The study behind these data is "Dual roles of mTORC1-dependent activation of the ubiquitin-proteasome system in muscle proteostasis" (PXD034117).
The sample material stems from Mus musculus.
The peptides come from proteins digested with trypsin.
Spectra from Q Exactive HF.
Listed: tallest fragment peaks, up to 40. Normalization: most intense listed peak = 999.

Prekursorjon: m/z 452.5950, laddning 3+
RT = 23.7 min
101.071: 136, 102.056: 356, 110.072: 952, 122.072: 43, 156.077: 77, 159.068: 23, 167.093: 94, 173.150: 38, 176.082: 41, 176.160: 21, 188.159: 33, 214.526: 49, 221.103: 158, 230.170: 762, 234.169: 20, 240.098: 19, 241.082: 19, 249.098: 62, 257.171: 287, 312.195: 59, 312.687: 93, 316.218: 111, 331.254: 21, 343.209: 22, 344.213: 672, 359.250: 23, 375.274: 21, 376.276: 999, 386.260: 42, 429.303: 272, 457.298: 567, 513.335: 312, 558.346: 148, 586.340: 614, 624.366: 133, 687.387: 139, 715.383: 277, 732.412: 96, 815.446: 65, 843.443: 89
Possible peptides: {"(tmt)-NLEEQHK(tmt)": "99%"}
Modifications: a TMT 6/10/11-plex tag on the N-terminus and a TMT 6/10/11-plex tag on K7; Precursor mass error: +1.6 ppm; Share of listed intensity explained: 88%; Cleavages seen: 6 of 6; Source protein: Cardiomyopathy-associated protein 5 (Cmya5, Q70KF4); Protein positions: 2971-2977; Protein's organism: Mus musculus; Precursor neutral mass: 1354.763 Da; Order taken from the database: none
Assignments: 101.071 Q immonium, 102.056 E immonium, 110.072 H immonium, 230.170 tag ion, 257.171 y2++, 312.687 y3-NH3++, 316.218 a1, 344.213 b1, 359.250 y1-NH3, 376.276 y1, 429.303 a2, 457.298 b2, 513.335 y2, 558.346 a3, 586.340 b3, 624.366 y3-NH3, 687.387 a4, 715.383 b4, 815.446 a5, 843.443 b5